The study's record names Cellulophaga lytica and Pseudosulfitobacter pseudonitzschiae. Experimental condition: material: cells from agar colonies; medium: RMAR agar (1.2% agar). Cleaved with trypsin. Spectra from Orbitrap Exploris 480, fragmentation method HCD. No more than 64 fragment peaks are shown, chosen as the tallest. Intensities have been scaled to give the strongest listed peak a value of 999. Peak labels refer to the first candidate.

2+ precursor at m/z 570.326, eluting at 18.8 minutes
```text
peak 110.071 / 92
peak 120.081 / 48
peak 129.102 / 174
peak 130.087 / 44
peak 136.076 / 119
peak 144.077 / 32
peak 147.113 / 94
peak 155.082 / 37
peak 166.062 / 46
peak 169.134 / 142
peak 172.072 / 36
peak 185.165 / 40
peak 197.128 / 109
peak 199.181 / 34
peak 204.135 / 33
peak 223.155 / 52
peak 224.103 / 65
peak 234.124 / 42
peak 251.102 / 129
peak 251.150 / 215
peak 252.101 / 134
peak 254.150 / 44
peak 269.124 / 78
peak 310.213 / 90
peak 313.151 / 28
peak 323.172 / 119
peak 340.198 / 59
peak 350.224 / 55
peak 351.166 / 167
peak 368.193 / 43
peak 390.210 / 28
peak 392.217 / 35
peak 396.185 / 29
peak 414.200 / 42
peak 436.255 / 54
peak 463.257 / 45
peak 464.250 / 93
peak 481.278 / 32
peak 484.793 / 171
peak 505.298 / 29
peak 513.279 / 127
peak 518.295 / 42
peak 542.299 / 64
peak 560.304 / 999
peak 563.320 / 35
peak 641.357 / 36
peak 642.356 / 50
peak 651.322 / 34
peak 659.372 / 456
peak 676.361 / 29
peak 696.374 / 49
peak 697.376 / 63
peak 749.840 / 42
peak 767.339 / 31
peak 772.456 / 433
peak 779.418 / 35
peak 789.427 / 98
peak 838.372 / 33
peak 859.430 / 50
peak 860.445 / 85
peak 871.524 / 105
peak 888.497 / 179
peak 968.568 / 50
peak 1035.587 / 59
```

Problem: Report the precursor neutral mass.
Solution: The m/z less the proton mass (1.00728), all multiplied by 2, is 1138.637 Da.

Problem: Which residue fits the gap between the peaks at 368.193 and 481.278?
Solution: It works out to 113.085, which fits leucine or isoleucine (L/I) (residue mass 113.084).

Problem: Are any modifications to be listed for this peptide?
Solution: No, none.

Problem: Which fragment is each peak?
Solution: y1 at 147.113, y6 at 560.304, y7 at 659.372, y8 at 772.456, y9 at 871.524, y10^2 at 484.793, b2 at 172.072, b3 at 269.124, b4 at 368.193, b5 at 481.278, y1-H2O at 129.102, y1-NH3 at 130.087, y7-H2O at 641.357, b4-NH3 at 351.166, b5-NH3 at 464.250, b6-NH3 at 563.320, a2 at 144.077, a4 at 340.198, internal GP at 155.082, internal PV-CO at 169.134, internal PV at 197.128, internal GPV at 254.150, internal PVL at 310.213, internal PGSA at 313.151, internal PGSAT at 414.200

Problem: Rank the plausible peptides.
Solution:
- NGPVLVPGSATK, 99%
Probable co-eluting peptide: LHVFHLSTGK, charge 2, m/z 569.82; its peaks: y2 at 204.135, b2 at 251.150, y4 at 392.217, y5 at 505.298, y6 at 642.356, y7 at 789.427, y8 at 888.497